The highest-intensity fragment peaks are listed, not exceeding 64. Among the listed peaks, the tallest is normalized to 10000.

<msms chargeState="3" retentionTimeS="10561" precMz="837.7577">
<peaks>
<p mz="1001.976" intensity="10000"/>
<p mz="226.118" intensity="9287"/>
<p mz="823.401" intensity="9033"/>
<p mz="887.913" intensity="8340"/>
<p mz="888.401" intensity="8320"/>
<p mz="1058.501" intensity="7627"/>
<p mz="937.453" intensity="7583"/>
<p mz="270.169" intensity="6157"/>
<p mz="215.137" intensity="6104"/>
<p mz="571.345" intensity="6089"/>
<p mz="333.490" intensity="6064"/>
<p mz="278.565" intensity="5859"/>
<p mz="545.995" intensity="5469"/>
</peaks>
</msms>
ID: VAPQLEVEGEMQGDAALVEDVRR [60%]; or something else [40%]
Identified fragments: 226.12 (int. PQ) | 823.40 (y15²⁺) | 887.91 (y16²⁺) | 937.45 (y17²⁺) | 1001.98 (y18²⁺) | 1058.50 (y19²⁺)

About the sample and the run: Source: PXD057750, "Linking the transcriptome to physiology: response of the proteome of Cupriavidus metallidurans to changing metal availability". Material from Cupriavidus metallidurans CH34 was analysed. Sample details: medium: Tris-buffered mineral salt medium with sodium gluconate. Protease used: trypsin. Spectra were acquired by HCD fragmentation; the instrument was Orbitrap Exploris 480.